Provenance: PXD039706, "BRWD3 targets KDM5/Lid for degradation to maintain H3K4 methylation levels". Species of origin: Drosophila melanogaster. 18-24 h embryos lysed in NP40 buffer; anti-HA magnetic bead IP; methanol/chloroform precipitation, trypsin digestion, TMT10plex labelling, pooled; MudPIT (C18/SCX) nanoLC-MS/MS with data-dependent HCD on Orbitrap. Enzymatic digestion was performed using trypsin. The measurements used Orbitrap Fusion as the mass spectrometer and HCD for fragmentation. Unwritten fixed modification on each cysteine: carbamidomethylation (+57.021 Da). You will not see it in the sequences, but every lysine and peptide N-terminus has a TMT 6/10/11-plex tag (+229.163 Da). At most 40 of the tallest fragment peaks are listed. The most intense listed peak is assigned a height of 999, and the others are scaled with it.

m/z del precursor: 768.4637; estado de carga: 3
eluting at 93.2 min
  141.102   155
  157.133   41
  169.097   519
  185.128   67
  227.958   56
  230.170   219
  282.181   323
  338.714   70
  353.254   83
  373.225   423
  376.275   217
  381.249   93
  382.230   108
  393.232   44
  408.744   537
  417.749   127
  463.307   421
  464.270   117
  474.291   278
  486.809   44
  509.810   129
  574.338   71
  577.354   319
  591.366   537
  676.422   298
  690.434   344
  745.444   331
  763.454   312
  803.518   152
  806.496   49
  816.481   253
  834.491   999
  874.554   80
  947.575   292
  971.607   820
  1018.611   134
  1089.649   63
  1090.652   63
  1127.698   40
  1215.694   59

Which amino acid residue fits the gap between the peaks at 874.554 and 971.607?
Difference 97.053, in line with proline (P) (residue mass 97.053).

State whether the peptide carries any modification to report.
No, none to report.

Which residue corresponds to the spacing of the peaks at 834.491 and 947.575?
The gap comes to 113.084. The residue that fits is leucine or isoleucine (L/I), residue mass 113.084.

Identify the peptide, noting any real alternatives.
YALVSAIAASGVPALVQSK [99%]

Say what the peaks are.
141.102,PA-CO internal
157.133,AL-CO internal
169.097,PA internal
185.128,AL internal
230.170,intact tag
282.181,PAL internal
376.275,y1
381.249,VPAL internal
393.232,b1
463.307,y2
464.270,b2
574.338,y3-NH3
577.354,b3
591.366,y3
676.422,b4
690.434,y4
745.444,b5-H2O
763.454,b5
803.518,y5
806.496,a6
816.481,b6-H2O
834.491,b6
874.554,y6
947.575,b7
971.607,y7
1018.611,b8
1089.649,b9
1090.652,b9 isotope
1127.698,y9
1215.694,b11-H2O

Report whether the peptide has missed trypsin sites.
Count: 0.